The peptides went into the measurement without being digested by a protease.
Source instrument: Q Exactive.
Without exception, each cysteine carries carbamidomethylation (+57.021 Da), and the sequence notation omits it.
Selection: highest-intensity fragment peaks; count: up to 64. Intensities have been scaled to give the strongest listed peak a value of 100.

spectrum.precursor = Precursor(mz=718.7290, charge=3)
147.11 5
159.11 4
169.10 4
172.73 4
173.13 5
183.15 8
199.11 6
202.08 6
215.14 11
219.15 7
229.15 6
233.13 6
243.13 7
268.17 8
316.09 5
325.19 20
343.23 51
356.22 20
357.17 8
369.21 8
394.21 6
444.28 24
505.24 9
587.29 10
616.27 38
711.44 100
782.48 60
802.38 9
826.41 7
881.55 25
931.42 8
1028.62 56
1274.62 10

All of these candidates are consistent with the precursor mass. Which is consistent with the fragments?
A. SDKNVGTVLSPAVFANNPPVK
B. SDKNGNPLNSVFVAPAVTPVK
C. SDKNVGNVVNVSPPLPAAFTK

B: SDKNGNPLNSVFVAPAVTPVK. A count of matched b and y ions gives 2 for A, 11 for B and 1 for C.

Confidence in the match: probable
Labelled peaks: y1 = 147.11, AP internal = 169.10, TP internal = 199.11, NS internal = 202.08, y2-NH3 = 229.15, VAP internal = 268.17, NPL internal = 325.19, y3 = 343.23, y7^2 = 356.22, b7^2 = 357.17, PAVT internal = 369.21, y4 = 444.28, b10-H2O^2 = 505.24, b6 = 616.27, y7 = 711.44, y8 = 782.48, b8 = 826.41, y9 = 881.55, y10 = 1028.62